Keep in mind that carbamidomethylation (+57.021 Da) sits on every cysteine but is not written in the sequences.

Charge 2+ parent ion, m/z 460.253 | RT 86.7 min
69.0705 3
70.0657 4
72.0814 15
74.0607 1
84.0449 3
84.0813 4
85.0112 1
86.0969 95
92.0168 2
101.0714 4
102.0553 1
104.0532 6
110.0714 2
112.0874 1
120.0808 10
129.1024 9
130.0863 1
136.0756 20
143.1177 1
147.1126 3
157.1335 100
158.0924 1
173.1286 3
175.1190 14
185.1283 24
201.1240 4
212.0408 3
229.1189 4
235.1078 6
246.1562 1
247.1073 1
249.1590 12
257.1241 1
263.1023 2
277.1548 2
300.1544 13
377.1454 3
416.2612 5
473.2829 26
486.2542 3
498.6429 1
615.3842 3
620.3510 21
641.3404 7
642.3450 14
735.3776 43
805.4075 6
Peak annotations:
| m/z | ion |
|---|---|
| 175.1190 | y1 |
| 246.1562 | y2 |
| 416.2612 | y4 |
| 473.2829 | y5 |
| 620.3510 | y6 |
| 735.3776 | y7 |
| 185.1283 | b2 |
| 300.1544 | b3 |
| 158.0924 | y1-NH3 |
| 157.1335 | a2 |
| 201.1240 | ID-CO internal |
| 229.1189 | ID internal |
| 235.1078 | DF-CO internal |
| 263.1023 | DF internal |
| 377.1454 | DFGG internal |
| 86.0969 | Imm-L/I |
| 112.0874 | Imm-R-NH3 |
| 120.0808 | Imm-F |
Shortlist:
1. AIDFGGLAR [99%]
Chemical formula: C41H66N12O12
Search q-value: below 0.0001
Species: Pseudomonas aeruginosa
Observed mass: 918.491 Da

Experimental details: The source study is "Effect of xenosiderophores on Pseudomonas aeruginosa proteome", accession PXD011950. The sample was sourced from Pseudomonas aeruginosa PAO1. Proteolysis: trypsin. Data were collected on Q Exactive.